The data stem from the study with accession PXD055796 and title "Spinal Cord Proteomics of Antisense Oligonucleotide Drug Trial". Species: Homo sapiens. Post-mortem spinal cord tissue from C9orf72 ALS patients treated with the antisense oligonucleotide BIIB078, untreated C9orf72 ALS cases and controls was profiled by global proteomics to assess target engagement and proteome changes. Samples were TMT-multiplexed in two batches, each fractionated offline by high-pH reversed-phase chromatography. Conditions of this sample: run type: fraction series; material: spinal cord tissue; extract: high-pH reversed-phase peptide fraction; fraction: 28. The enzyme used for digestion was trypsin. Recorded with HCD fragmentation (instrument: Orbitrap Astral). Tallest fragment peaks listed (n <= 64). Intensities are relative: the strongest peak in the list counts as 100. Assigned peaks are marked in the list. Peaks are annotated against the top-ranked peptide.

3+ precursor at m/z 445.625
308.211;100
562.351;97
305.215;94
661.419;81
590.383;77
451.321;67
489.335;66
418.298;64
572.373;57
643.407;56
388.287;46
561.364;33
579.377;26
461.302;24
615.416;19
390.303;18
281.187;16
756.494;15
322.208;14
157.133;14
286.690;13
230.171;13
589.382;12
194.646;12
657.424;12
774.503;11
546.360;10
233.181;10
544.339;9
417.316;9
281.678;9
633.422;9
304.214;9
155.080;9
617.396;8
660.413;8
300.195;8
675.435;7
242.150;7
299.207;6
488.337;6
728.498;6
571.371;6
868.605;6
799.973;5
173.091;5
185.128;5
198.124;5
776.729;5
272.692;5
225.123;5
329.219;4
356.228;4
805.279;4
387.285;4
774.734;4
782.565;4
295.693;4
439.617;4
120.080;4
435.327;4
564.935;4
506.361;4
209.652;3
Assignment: unassigned
Precursor neutral mass: 1333.853 Da